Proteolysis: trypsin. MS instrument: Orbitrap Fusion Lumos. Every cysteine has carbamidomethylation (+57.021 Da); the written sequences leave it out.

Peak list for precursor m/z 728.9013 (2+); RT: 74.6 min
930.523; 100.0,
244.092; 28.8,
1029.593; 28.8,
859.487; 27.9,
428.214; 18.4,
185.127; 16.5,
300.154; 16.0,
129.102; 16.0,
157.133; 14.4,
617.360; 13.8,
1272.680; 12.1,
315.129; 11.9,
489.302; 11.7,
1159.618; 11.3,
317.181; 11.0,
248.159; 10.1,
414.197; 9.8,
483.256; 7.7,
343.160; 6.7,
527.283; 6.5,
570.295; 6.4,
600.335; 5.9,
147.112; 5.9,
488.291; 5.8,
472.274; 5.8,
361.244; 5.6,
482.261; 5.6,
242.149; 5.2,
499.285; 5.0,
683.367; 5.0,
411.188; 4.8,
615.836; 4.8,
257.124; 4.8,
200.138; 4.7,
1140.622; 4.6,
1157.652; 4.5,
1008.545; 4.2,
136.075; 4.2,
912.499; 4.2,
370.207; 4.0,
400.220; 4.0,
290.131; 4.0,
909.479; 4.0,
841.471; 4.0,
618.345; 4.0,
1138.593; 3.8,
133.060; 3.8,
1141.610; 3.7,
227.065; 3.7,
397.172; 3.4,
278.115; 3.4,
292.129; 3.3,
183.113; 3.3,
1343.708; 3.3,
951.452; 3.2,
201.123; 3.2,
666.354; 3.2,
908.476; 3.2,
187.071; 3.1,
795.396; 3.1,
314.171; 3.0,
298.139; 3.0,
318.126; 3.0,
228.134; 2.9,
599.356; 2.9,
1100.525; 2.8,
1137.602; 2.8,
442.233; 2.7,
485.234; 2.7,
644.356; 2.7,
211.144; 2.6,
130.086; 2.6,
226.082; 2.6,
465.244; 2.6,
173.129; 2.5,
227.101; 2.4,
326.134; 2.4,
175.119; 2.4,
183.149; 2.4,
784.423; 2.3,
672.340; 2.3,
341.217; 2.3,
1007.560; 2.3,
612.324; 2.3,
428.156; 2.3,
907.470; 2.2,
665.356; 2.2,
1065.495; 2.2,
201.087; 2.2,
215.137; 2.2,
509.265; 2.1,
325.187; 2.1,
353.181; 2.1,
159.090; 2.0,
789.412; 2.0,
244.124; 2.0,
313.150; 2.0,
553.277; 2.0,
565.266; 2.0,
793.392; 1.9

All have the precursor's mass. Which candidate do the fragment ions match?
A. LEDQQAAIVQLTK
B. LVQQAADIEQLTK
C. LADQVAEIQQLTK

Chosen: C (LADQVAEIQQLTK).

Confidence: 0.99
Assignments: 129.10 is y1-H2O | 130.09 is y1-NH3 | 147.11 is y1 | 157.13 is a2 | 185.13 is b2 | 187.07 is internal AD | 200.14 is internal QV-CO | 201.09 is internal AE | 215.14 is internal LT | 228.13 is internal QV | 242.15 is internal IQ | 244.09 is internal DQ | 248.16 is y2 | 257.12 is internal QQ | 300.15 is b3 | 314.17 is internal AEI | 315.13 is internal ADQ | 343.16 is internal DQV | 361.24 is y3 | 370.21 is internal IQQ | 400.22 is a4 | 411.19 is b4-NH3 | 414.20 is internal ADQV | 428.21 is b4 | 472.27 is y4-NH3 | 489.30 is y4 | 499.29 is a5 | 509.27 is b5-H2O | 527.28 is b5 | 599.36 is y5-H2O | 600.34 is y5-NH3 | 617.36 is y5 | 841.47 is y7-H2O | 859.49 is y7 | 930.52 is y8 | 1029.59 is y9 | 1140.62 is y10-NH3 | 1157.65 is y10 | 1272.68 is y11 | 1343.71 is y12